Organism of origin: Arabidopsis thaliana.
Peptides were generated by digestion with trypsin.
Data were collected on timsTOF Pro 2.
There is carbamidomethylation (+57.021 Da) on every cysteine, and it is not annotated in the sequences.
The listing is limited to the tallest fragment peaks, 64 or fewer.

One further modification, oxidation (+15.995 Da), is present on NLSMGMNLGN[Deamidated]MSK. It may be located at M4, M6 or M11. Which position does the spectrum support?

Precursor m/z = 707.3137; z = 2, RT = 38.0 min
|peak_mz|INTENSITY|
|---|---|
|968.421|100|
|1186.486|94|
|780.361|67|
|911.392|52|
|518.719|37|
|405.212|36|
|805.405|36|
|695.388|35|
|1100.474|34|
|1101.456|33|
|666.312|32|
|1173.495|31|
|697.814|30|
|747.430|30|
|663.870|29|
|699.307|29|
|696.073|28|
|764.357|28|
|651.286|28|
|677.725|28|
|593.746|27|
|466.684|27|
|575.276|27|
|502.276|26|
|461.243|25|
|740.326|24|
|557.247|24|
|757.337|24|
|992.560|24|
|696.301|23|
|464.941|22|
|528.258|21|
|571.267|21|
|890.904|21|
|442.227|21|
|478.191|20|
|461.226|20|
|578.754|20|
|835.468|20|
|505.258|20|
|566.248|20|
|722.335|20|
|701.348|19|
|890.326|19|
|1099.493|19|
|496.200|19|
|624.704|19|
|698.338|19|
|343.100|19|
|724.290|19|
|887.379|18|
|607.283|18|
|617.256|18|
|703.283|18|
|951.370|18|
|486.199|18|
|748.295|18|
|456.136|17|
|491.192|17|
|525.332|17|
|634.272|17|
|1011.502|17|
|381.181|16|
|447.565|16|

Localized to M11: NLSMGMNLGN[Deamidated]M[Oxidation]SK. Fits M11, not M6: y4 at 496.200, y6 at 666.312 and y7 at 780.361. The observation of y7 at 780.361, y8 at 911.392 and y9 at 968.421 is consistent with M11 and inconsistent with M4.

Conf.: 95%
Fragment ions: 381.18 y3; 478.19 y4-18; 486.20 b5-17; 496.20 y4; 593.75 y11^2+; 634.27 b6; 666.31 y6; 780.36 y7; 911.39 y8; 968.42 y9; 1186.49 y11